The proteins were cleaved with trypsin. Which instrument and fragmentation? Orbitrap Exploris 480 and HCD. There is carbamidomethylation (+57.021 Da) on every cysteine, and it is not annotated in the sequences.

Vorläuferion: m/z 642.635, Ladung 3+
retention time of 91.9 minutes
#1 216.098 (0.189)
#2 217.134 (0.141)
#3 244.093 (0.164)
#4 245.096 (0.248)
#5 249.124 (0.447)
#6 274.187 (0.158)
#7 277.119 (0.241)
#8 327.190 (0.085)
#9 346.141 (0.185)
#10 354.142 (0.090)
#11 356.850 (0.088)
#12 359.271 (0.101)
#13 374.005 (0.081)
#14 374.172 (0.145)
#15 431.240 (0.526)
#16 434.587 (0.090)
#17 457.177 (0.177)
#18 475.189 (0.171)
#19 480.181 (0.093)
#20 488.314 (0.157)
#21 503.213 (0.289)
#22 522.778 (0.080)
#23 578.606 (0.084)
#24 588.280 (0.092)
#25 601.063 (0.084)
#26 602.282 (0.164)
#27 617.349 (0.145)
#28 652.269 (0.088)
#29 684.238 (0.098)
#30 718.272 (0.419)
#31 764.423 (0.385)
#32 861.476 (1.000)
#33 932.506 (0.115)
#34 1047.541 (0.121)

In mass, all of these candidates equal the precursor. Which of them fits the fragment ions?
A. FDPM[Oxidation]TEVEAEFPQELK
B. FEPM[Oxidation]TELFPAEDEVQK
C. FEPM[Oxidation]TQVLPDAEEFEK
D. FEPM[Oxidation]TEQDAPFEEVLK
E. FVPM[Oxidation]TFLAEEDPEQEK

Candidate D. Ion types: b and y; matched: 0 for A, 2 for B, 2 for C, 10 for D and 0 for E.

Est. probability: 98%
Peak annotations:
216.10: int. QD-CO
244.09: int. QD
245.10: int. PM[Oxidation]
249.12: a2
277.12: b2
359.27: y3
374.17: b3
431.24: y7++
475.19: int. EPM[Oxidation]T
488.31: y4
503.21: int. PFEE
602.28: int. PFEEV
617.35: y5
718.27: int. PM[Oxidation]TEQD
764.42: y6
861.48: y7
932.51: y8
1047.54: y9